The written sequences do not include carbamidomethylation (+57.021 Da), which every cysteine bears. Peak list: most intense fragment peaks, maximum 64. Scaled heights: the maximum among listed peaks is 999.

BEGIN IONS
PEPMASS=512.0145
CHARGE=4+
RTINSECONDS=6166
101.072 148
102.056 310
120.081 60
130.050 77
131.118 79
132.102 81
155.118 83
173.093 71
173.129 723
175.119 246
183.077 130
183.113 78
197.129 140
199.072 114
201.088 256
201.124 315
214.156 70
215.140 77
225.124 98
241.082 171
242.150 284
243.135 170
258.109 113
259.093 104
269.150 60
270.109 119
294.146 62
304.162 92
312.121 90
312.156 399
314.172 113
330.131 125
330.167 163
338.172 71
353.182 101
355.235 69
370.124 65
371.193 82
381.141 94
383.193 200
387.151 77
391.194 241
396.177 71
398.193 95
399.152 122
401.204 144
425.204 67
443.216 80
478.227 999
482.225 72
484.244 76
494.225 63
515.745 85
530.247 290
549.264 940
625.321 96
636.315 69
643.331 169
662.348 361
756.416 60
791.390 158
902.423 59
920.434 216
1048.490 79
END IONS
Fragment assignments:
- y1 +R, 175.119
- y2 +E, 304.162
- y3 +S, 391.194
- y4 +S, 478.227
- y5 +A, 549.264
- y6 +L, 662.348
- y7 +E, 791.390
- y8 +E, 920.434
- y9 +Q, 1048.490
- b2 +SL, 201.124
- b3 +E, 330.167
- b4 +A, 401.204
- b5 +E, 530.247
- b6 +I, 643.331
- b7 +L, 756.416
- y8-H2O, 902.423
- y9-H2O++, 515.745
- y11-H2O++, 636.315
- b2-H2O, 183.113
- b3-H2O, 312.156
- b4-H2O, 383.193
- b6-H2O, 625.321
- a2, 173.129
- int(EA-CO), 173.093
- int(EA-H2O), 183.077
- int(EA), 201.088
- int(LQ-CO), 214.156
- int(LE-CO), 215.140
- int(LE-H2O), 225.124
- int(EE-H2O), 241.082
- int(LQ), 242.150
- int(LE), 243.135
- int(QE), 258.109
- int(EE), 259.093
- int(EAE-H2O), 312.121
- int(LEA), 314.172
- int(EAE), 330.131
- int(LQE-H2O), 353.182
- int(ILQ), 355.235
- int(LQE), 371.193
- int(QEE), 387.151
- int(LEAE), 443.216
- imm. Q, 101.072
- imm. E, 102.056
Call: SLEAEILQLQEELASSER
Confidence: 0.99
PTMs: none
Formula: C86H145N23O34
Precursor error: -1.7 ppm
Share of listed intensity explained: 84%
Backbone bonds with an ion: 15 of 17
Organism: Homo sapiens
Observed mass: 2044.029 Da

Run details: organism=Homo sapiens. Recorded for this sample: material: kidney tissue; method: LC-MS/MS, Q Exactive HF. The peptides result from digestion with trypsin. The fragments were produced by HCD.